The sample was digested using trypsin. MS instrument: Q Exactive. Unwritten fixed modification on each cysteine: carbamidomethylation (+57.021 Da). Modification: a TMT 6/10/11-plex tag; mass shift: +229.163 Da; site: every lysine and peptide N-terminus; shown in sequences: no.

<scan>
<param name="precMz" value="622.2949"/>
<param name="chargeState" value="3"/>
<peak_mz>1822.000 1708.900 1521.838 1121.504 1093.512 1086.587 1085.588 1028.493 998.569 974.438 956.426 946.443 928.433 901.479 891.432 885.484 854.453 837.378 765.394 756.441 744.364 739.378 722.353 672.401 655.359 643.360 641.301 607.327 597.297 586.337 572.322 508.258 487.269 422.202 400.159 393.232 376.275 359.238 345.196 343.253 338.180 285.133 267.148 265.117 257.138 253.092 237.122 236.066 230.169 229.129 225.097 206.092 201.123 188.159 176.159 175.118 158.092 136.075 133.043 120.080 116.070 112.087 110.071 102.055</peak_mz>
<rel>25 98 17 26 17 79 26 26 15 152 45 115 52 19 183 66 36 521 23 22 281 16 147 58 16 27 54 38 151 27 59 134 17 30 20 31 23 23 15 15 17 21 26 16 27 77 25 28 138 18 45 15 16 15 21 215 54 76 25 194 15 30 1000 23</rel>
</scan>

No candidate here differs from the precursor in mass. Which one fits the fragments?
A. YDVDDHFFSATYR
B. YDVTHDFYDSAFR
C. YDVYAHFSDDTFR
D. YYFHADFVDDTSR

Candidate A.

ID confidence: 99%
Peak identities:
110.07 imm H
112.09 imm R-NH3
120.08 imm F
136.08 imm Y
158.09 y_1-NH3
175.12 y_1
225.10 int. DH-CO
230.17 intact tag
237.12 int. TY-CO
253.09 int. DH
257.14 int. HF-CO
265.12 int. TY
285.13 int. HF
338.18 y_2
393.23 b_1
400.16 int. DHF
422.20 y_3-NH3
508.26 b_2
597.30 y_5
607.33 b_3
722.35 b_4
744.36 y_6
837.38 b_5
891.43 y_7
946.44 a_6
956.43 b_6-H2O
974.44 b_6
1028.49 y_8
1093.51 a_7
1121.50 b_7